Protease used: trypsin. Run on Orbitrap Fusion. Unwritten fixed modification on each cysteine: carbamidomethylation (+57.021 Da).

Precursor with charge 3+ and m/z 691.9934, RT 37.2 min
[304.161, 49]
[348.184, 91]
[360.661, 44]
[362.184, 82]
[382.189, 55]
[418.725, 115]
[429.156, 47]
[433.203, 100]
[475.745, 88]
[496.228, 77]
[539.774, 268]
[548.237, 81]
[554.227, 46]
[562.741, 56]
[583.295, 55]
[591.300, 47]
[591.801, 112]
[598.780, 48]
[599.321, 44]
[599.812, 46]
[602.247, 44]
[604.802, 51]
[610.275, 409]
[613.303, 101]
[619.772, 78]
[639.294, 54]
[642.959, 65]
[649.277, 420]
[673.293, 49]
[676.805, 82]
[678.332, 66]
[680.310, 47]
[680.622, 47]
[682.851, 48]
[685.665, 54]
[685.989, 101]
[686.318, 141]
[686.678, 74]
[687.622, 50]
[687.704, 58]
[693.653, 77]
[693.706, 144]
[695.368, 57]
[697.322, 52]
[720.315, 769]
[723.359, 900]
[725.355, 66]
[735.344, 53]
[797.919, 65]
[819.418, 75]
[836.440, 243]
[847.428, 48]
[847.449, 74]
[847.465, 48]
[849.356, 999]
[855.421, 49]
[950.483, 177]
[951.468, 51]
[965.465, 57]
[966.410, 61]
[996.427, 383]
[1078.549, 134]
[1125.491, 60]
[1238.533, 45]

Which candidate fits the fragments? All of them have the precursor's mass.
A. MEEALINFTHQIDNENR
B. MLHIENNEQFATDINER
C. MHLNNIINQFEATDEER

Candidate C: MHLNNIINQFEATDEER. Matches among the b and y ions: 0 for A, 3 for B and 23 for C.

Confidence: 99%
Peak annotations: y7+ = 849.356; b6+ = 723.359; y6+ = 720.315; y5+ = 649.277; b5+ = 610.275; y8+ = 996.427; b9++ = 539.774; b7+ = 836.440; b8+ = 950.483; p-NH3+++ = 686.318; b9+ = 1078.549; b7++ = 418.725; b10++ = 613.303; p-H2O+++ = 685.989; y3+ = 433.203; b8++ = 475.745; b6++ = 362.184; y4+ = 548.237; y10++ = 619.772; b4+ = 496.228; b7-NH3+ = 819.418; a6+ = 695.368; y9++ = 562.741; b3+ = 382.189; b10-NH3++ = 604.802; y2+ = 304.161; y9-NH3++ = 554.227; y10+ = 1238.533; y6++ = 360.661